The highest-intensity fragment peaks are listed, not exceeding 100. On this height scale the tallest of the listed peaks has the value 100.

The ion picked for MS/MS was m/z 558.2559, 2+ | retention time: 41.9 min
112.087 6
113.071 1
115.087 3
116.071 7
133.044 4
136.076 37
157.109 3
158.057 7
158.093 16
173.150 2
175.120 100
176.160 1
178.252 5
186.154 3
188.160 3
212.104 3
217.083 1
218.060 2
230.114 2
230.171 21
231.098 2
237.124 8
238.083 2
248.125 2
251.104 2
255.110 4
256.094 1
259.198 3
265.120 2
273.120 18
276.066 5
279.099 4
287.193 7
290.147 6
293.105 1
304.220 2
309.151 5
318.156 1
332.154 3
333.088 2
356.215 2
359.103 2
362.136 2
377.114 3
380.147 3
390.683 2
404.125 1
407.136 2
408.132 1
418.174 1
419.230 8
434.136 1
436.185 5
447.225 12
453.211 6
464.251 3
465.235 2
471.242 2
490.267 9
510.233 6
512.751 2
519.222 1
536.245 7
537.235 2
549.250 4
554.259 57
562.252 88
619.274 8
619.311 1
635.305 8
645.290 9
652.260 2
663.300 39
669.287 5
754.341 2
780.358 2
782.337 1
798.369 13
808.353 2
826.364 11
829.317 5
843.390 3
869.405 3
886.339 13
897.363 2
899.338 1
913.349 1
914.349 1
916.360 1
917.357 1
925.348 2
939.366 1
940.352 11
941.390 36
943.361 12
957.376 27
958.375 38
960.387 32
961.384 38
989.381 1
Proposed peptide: [+229.1629]-GC[+57.0215]DTYDR, probability 0.99
Chemical formula: C42[13C]4H71N12[15N]O17S
Calculated mass: 1114.4916 Da
Error: +5.0 ppm
Matched intensity: 65%
Backbone bonds with an ion: 6 of 6
From protein: NADH-quinone oxidoreductase subunit D (nuoD, Q24UB8)
Protein positions: 255-261
Organism: Desulfitobacterium hafniense
Measured neutral mass: 1114.497 Da
Termini: one end was not made by the enzyme
Residues the ladder does not order: none
Fragment ions: 112.087 is imm R-17; 133.044 is imm C(cam); 136.076 is imm Y; 157.109 is y1-18; 158.093 is y1-17; 175.120 is y1; 217.083 is internal-DT; 230.171 is intact tag; 237.124 is internal-TY-28; 251.104 is internal-YD-28; 259.198 is a1; 265.120 is internal-TY; 273.120 is y2-17; 276.066 is internal-C[+57.0215]D; 279.099 is internal-YD; 287.193 is b1; 290.147 is y2; 359.103 is internal-C[+57.0215]DT-18; 362.136 is internal-DTY-18; 377.114 is internal-C[+57.0215]DT; 380.147 is internal-DTY; 419.230 is a2; 436.185 is y3-17; 447.225 is b2; 453.211 is y3; 536.245 is y4-18; 537.235 is y4-17; 549.250 is prec-18(2+); 554.259 is y4; 562.252 is b3; 635.305 is a4; 645.290 is b4-18; 652.260 is y5-17; 663.300 is b4; 669.287 is y5; 798.369 is a5; 808.353 is b5-18; 826.364 is b5; 829.317 is y6; 941.390 is b6

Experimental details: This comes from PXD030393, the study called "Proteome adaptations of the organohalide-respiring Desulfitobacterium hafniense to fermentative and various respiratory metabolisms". The sample originates from Desulfitobacterium hafniense DCB-2. Digestion enzyme: trypsin. Acquisition: HCD on Orbitrap Fusion Lumos.